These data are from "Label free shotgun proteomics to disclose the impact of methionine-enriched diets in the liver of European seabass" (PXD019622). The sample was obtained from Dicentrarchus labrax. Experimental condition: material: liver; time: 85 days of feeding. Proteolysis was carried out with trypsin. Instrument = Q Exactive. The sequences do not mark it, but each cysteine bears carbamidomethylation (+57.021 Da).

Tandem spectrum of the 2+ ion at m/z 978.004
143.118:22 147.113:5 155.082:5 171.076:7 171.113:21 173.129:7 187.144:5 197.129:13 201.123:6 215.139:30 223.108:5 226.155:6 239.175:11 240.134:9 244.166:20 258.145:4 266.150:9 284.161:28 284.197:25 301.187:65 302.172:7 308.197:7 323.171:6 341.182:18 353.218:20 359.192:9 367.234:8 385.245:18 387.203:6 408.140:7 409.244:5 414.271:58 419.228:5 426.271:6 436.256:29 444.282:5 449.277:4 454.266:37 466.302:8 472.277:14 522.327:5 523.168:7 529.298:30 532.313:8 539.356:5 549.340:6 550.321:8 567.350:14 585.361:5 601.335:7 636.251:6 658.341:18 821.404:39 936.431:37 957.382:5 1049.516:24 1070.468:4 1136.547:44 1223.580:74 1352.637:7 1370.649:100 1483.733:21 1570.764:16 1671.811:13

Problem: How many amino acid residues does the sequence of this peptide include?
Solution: It has 18 residues.

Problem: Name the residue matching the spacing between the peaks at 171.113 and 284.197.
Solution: Difference 113.084, in line with leucine or isoleucine (L/I) (residue mass 113.084).

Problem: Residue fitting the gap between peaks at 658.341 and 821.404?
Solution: Here the gap is 163.063, a match for tyrosine (Y) with its residue mass of 163.063.

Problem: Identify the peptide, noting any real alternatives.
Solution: GIITSIFSSLDYEDIGPK
Assignment confidence: 99%

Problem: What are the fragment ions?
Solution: a2 (143.12), y1 (147.11), int GP (155.08), b2 (171.11), int SI-CO (173.13), int IT-CO (187.14), int IT-H2O (197.13), int SI (201.12), int IT (215.14), y2-H2O (226.16), y2 (244.17), y3-NH3 (284.16), b3 (284.20), y3 (301.19), int ITS (302.17), b4-H2O (367.23), b4 (385.25), int DYE (408.14), y4 (414.27), a5 (444.28), b5-H2O (454.27), b5 (472.28), int DYED (523.17), y5 (529.30), b6-H2O (567.35), b6 (585.36), y6 (658.34), y7 (821.40), y8 (936.43), y9 (1049.52), y10 (1136.55), y11 (1223.58), y12-H2O (1352.64), y12 (1370.65), y13 (1483.73), y14 (1570.76), y15 (1671.81)